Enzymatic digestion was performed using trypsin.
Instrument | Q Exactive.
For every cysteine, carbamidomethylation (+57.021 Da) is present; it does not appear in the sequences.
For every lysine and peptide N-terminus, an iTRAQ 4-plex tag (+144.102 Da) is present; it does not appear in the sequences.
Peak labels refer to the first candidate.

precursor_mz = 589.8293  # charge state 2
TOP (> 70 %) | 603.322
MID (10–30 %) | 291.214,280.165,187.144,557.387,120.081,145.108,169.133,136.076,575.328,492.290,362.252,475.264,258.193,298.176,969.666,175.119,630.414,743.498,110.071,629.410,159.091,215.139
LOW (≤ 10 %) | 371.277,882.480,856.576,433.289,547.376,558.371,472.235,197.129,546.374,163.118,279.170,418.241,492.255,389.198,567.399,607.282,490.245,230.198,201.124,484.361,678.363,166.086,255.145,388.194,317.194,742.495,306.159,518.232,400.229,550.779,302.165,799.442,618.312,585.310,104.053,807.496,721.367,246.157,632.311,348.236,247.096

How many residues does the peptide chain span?
Residues: 10.

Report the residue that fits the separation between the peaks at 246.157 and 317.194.
For a gap of 71.037, the match is alanine (A), with residue mass 71.037.

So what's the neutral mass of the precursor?
1177.644 Da = 2 × (m/z − 1.00728).

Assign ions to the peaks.
| m/z | ion |
|---|---|
| 166.086 | y1+ |
| 279.170 | y2+ |
| 246.157 | b1+ |
| 317.194 | b2+ |
| 418.241 | b3+ |
| 475.264 | b4+ |
| 603.322 | b5+ |
| 799.442 | b7+ |
| 400.229 | b3-H2O+ |
| 585.310 | b5-H2O+ |
| 882.480 | b8-H2O+ |
| 575.328 | a5+ |
| 280.165 | PVT-H2O internal |
| 298.176 | PVT internal |
| 120.081 | Imm-F |
| 145.108 | cleaved tag |

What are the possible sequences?
TATGQPVTLF, probability 0.99

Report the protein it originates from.
Hyaluronidase PH-20 (Spam1, P48794), residues 82 to 91.

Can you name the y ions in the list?
y1 and y2.